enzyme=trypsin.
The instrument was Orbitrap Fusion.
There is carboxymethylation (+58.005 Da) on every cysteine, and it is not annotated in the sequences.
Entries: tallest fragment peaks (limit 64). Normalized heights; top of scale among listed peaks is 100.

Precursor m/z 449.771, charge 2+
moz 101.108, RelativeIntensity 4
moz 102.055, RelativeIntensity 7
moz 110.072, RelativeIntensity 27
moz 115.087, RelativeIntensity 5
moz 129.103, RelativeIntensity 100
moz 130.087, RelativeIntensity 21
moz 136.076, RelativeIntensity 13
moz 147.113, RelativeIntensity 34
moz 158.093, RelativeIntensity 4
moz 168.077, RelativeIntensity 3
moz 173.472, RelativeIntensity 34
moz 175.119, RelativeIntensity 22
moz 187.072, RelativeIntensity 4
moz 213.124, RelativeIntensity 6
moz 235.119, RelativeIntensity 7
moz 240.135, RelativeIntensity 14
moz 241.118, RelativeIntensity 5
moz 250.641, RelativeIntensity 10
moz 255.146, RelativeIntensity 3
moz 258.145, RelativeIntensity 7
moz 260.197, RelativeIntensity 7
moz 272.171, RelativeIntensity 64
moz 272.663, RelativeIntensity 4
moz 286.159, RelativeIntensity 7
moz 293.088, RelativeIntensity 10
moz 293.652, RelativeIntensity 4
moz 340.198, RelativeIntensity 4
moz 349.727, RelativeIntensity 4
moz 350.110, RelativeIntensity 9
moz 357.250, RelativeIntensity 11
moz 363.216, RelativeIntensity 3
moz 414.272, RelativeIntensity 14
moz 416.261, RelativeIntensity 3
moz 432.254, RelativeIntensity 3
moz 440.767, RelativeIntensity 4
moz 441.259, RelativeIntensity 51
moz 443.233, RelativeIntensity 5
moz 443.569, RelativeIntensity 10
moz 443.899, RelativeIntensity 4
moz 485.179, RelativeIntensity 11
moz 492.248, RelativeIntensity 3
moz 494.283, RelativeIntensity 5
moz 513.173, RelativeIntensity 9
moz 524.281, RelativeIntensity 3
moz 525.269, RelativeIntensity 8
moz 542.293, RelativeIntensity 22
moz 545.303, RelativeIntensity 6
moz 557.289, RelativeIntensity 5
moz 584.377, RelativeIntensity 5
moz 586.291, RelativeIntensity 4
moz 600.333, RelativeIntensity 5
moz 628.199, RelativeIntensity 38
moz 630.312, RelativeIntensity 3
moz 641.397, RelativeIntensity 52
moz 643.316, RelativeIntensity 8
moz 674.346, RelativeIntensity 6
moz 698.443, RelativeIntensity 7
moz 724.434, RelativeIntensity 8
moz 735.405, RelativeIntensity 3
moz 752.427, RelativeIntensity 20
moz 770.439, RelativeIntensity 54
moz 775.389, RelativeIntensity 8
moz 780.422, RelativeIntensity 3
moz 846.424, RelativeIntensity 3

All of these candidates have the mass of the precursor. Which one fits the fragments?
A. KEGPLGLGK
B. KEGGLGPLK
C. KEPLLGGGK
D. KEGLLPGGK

Select B (KEGGLGPLK). How many b and y ions does each candidate match? 6 for A, 10 for B, 5 for C and 6 for D.

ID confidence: 99%
Interpreted peaks:
101.108,a1
102.055,Imm-E
129.103,y1-18
130.087,y1-17
147.113,y1
240.135,b2-18
241.118,b2-17
258.145,b2
260.197,y2
357.250,y3
414.272,y4
440.767,precursor-18(2+)
441.259,precursor-17(2+)
524.281,b6-18
525.269,b6-17
542.293,b6
584.377,y6
641.397,y7
724.434,a8
735.405,b8-17
752.427,b8
770.439,y8